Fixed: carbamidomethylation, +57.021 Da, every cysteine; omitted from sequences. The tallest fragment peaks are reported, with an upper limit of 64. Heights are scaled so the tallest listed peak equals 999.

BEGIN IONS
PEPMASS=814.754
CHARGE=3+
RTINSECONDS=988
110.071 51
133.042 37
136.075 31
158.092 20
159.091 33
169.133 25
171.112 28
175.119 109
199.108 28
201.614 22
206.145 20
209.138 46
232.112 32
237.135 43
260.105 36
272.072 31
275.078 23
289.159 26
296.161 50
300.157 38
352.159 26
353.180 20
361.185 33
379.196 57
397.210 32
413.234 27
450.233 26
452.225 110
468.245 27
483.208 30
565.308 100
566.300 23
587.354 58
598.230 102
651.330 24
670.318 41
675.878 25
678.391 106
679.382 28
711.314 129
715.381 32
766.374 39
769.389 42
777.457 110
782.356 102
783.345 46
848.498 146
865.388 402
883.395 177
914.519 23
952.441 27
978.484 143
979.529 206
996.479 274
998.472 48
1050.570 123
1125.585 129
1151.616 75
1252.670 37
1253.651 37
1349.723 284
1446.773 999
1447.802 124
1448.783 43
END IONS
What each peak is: 110.071 H immonium, 136.075 Y immonium, 158.092 y1-NH3, 171.112 AV internal, 175.119 y1, 199.108 PT internal, 209.138 a2, 237.135 b2, 289.159 y2, 296.161 PPT internal, 300.157 DLA internal, 352.159 b3, 397.210 PPTT internal, 452.225 y3, 468.245 PPTTA internal, 483.208 b4, 565.308 y4, 598.230 b5, 678.391 y5, 711.314 b6, 715.381 y13-NH3++, 777.457 y6, 782.356 b7, 848.498 y7, 865.388 b8-H2O, 883.395 b8, 914.519 y17-NH3++, 978.484 b9-H2O, 979.529 y8, 996.479 b9, 1050.570 y9, 1125.585 b21-H2O++, 1151.616 y10, 1252.670 y11, 1349.723 y12, 1446.773 y13
Candidates: {"HVDMDLATLPPTTAMAVLLYNR": "99%"}
Mods: none
Calculated monoisotopic mass: 2441.2447 Da
Explained intensity: 81%
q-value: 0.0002
Residues the ladder does not order: H1-V2

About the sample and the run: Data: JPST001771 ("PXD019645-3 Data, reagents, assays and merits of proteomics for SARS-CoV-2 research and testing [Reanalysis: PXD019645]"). The sample: material: cells. Proteins were proteolysed with trypsin. The instrument in this experiment was Orbitrap Fusion Lumos.